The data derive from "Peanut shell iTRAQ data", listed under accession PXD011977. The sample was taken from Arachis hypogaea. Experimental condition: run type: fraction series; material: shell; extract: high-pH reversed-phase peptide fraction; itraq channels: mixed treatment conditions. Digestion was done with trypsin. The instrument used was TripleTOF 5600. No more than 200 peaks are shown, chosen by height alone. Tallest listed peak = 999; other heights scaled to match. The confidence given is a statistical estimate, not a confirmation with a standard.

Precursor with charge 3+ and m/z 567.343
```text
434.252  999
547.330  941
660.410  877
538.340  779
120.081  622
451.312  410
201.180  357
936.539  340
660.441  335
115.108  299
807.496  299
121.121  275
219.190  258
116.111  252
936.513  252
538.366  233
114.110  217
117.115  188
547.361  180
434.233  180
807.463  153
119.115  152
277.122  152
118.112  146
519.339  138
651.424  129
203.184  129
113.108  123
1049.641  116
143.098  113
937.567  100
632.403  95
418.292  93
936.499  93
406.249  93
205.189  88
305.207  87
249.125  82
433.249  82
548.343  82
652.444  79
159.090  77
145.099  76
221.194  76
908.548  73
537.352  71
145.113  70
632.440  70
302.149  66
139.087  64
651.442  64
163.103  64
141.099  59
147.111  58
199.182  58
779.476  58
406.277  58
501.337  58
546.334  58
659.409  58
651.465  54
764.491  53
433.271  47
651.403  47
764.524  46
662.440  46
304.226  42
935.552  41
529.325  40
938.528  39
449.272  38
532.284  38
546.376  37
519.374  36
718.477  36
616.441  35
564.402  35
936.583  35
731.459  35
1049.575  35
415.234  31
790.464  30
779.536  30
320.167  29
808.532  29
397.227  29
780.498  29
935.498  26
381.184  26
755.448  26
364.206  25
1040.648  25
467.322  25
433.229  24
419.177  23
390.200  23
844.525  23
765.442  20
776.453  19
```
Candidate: (+304.21)-EILFELLSK(+304.21)
Probability correct: 0.99
Bond coverage: 8 of 8
Source protein: Glutamyl-tRNA(Gln) amidotransferase subunit B, chloroplastic/mitochondrial (GATB, A0A445DNI1)
Annotation:
tag reporter	113.108
tag reporter	114.110
tag reporter	115.108
tag reporter	116.111
tag reporter	117.115
tag reporter	118.112
tag reporter	119.115
tag reporter	121.121
internal FE-CO	249.125
internal FE	277.122
internal LFE	390.200
a1	406.249
b1	434.252
y1	451.312
a2	519.339
b2-H2O	529.325
y2	538.340
b2	547.330
a3	632.440
y3	651.442
b3	660.410
y4	764.524
b4	807.496
a5	908.548
b5	936.539
y6	1040.648
b6	1049.641